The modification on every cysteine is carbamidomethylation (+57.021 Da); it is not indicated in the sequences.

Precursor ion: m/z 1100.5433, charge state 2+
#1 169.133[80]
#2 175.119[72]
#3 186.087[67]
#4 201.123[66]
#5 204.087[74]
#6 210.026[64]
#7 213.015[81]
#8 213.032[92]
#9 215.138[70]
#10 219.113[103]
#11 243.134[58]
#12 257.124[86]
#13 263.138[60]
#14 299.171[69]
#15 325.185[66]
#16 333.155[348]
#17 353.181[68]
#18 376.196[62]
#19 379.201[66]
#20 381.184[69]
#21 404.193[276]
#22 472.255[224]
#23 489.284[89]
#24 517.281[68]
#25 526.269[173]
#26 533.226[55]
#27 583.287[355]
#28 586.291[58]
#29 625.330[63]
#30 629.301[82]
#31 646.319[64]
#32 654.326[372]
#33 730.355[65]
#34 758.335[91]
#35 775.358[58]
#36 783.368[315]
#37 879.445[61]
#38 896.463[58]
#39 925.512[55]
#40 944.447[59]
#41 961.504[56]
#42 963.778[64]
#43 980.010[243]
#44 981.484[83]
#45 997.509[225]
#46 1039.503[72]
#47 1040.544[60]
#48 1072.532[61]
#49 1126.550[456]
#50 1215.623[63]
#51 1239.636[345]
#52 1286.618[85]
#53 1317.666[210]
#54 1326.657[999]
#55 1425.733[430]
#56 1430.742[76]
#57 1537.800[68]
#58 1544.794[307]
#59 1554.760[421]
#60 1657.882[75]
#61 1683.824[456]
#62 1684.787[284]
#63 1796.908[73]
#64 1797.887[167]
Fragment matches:
1326.657	y12
1683.824	y15
1126.550	y10
1425.733	y13
1554.760	y14
654.326	y6
583.287	y5
333.155	b3
1239.636	y11
783.368	y7
404.193	b4
997.509	y9
526.269	y4
219.113	b2
758.335	b7-NH3
489.284	a5
257.124	int ANA
1286.618	b12-H2O
629.301	b6-NH3
1796.908	y16
215.138	int TI
299.171	int NAL
517.281	b5
186.087	int AN
201.123	int SI
379.201	y3
646.319	b6
376.196	a4
879.445	y8-NH3
944.447	b9-NH3
896.463	y8
775.358	b7
243.134	int LE
ID: FANALEEVSIETIEAGFMTK
Match confidence: 0.99
PTMs: none; Chemical formula: C98H154N22O33S; Calculated monoisotopic mass: 2199.0769 Da; Backbone bonds with an ion: 16 of 19; Source protein: Isocitrate dehydrogenase [NADP] cytoplasmic (IDH1, O75874); Location: 355-374; Organism: Homo sapiens; Order not fixed by the main ion series: F1-A2, M18-K20

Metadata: The analysed material came from Homo sapiens. The sample: material: lung tissue; clinical group: lung adenocarcinoma tumor; method: nanoLC-MS/MS, Q Exactive Plus, data-dependent, label-free. Fragmented using HCD.